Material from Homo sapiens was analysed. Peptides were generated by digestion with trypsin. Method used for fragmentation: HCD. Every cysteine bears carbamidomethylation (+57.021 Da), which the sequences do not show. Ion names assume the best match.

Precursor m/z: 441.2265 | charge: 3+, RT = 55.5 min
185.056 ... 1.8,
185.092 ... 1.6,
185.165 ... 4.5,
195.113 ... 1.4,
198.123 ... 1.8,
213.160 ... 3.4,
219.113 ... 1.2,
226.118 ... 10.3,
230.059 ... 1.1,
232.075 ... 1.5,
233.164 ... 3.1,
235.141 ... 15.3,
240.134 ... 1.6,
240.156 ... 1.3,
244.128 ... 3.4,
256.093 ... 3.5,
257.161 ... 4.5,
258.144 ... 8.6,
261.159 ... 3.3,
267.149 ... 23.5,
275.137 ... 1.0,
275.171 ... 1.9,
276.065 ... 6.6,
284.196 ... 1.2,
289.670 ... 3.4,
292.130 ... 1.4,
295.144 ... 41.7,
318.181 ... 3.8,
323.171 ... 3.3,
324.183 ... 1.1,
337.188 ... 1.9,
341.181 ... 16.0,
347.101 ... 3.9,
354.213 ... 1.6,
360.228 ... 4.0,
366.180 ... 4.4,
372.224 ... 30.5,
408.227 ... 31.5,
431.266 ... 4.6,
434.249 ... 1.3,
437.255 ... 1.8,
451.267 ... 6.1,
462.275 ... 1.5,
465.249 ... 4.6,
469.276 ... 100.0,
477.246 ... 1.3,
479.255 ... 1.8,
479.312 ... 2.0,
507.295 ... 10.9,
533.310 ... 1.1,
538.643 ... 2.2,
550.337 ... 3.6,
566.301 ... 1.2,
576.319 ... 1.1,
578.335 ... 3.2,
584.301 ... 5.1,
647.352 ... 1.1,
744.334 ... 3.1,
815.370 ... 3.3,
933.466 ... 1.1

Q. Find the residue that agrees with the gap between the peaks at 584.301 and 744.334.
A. The two peaks differ by 160.033; this matches cysteine (C) with carbamidomethylation, residue mass 160.031.

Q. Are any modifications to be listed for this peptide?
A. No, none.

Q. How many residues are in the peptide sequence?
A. Residue count: 11.

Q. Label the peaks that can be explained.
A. 185.165 = int. IV-CO | 195.113 = int. PP | 198.123 = int. PQ-CO | 213.160 = int. IV | 226.118 = int. PQ | 232.075 = int. AC | 233.164 = int. FI-CO | 235.141 = y4 2+ | 257.161 = y2-H2O | 258.144 = y2-NH3 | 261.159 = int. FI | 267.149 = a2 | 275.171 = y2 | 276.065 = int. CD | 284.196 = int. IVA | 295.144 = b2 | 323.171 = int. PPQ | 347.101 = int. ACD | 354.213 = y3-H2O | 360.228 = int. FIV | 372.224 = y3 | 408.227 = b3 | 431.266 = int. FIVA | 451.267 = y4-H2O | 469.276 = y4 | 507.295 = b4 | 550.337 = a5 | 578.335 = b5 | 584.301 = y5 | 744.334 = y6 | 815.370 = y7

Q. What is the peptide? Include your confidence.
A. FFIVACDPPQK (very high, 99%)